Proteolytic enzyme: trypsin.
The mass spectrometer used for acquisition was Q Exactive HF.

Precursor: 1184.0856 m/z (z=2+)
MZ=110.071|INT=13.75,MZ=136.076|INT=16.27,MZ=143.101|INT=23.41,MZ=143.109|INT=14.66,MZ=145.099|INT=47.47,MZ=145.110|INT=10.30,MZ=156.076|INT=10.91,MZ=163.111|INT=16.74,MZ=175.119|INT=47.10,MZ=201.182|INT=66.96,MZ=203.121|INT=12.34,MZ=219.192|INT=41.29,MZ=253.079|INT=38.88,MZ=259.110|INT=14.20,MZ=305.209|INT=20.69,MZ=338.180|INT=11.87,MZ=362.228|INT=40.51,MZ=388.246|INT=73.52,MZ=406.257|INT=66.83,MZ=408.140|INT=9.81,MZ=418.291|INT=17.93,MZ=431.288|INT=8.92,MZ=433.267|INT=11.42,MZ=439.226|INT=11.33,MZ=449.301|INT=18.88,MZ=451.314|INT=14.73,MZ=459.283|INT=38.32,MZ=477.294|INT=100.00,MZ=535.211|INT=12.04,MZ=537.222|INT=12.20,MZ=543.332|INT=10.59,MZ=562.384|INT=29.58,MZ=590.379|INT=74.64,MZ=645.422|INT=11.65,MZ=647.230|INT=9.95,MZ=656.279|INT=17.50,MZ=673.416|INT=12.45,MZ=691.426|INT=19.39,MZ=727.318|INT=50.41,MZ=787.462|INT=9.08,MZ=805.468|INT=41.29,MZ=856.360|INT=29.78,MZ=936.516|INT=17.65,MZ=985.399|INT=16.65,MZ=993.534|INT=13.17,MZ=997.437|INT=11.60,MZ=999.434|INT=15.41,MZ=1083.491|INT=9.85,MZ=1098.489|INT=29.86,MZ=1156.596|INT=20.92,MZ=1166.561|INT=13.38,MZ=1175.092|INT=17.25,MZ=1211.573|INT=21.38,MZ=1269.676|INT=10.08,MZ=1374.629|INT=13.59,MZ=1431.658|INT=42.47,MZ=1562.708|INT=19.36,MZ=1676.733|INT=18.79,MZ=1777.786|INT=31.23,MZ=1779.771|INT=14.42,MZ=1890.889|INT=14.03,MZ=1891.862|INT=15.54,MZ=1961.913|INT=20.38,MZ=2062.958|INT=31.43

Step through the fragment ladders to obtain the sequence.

Precursor m/z 1184.0856 at 2+ works out to 2366.157 Da neutral mass.

y ladder, starting at 19.018 for water plus a proton, read from the C-terminus:
y1 175.119: +156.101 = R
y2 338.180: +163.061 = Y
y3 439.226: +101.046 = T
y5 656.279: +217.053 = a mass that would fit C(+57.02) + G
y6 727.318: +71.039 = A
y7 856.360: +129.042 = E
y8 985.399: +129.039 = E
y9 1098.489: +113.090 = L/I
y10 1211.573: +113.084 = L/I
y11 1374.629: +163.056 = Y
y12 1431.658: +57.029 = G
y13 1562.708: +131.050 = M
y14 1676.733: +114.025 = N
y15 1777.786: +101.053 = T
y16 1890.889: +113.103 = L/I
y17 1961.913: +71.024 = A
Last y ion to whole peptide (MH+): 405.25 = T with the terminal +304.21

Start at 1.007 (a proton) and follow the b series from the N-terminus:
b1 406.257: +405.250 = T with the terminal +304.21
b2 477.294: +71.037 = A
b3 590.379: +113.085 = L/I
b4 691.426: +101.047 = T
b5 805.468: +114.042 = N
b6 936.516: +131.048 = M
b7 993.534: +57.018 = G
b8 1156.596: +163.062 = Y
b9 1269.676: +113.080 = L/I

Reading, N- to C-terminus: [iTRAQ8plex]-TALTNMGYLLEEA{217.053}TYR (unresolved stretches are given as masses). Leu and Ile weigh the same, so both are written L.

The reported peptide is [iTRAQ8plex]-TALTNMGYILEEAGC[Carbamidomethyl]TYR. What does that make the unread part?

217.053 Da is GC[Carbamidomethyl], whose residues add up to 217.052.
Its calculated mass is 2366.155 Da, and the precursor gives 2366.157.

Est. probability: 99%
Peak identities: 477.294 -> b2+ | 590.379 -> b3+ | 406.257 -> b1+ | 727.318 -> y6+ | 175.119 -> y1+ | 1431.658 -> y12+ | 805.468 -> b5+ | 459.283 -> b2-H2O+ | 1777.786 -> y15+ | 1098.489 -> y9+ | 856.360 -> y7+ | 562.384 -> a3+ | 1211.573 -> y10+ | 1156.596 -> b8+ | 1961.913 -> y17+ | 691.426 -> b4+ | 1562.708 -> y13+ | 449.301 -> a2+ | 1676.733 -> y14+ | 936.516 -> b6+ | 656.279 -> y5+ | 1175.092 -> p-H2O++ | 985.399 -> y8+ | 136.076 -> imm Y | 1890.889 -> y16+ | 1374.629 -> y11+ | 993.534 -> b7+ | 673.416 -> b4-H2O+ | 338.180 -> y2+ | 439.226 -> y3+ | 1269.676 -> b9+ | 787.462 -> b5-H2O+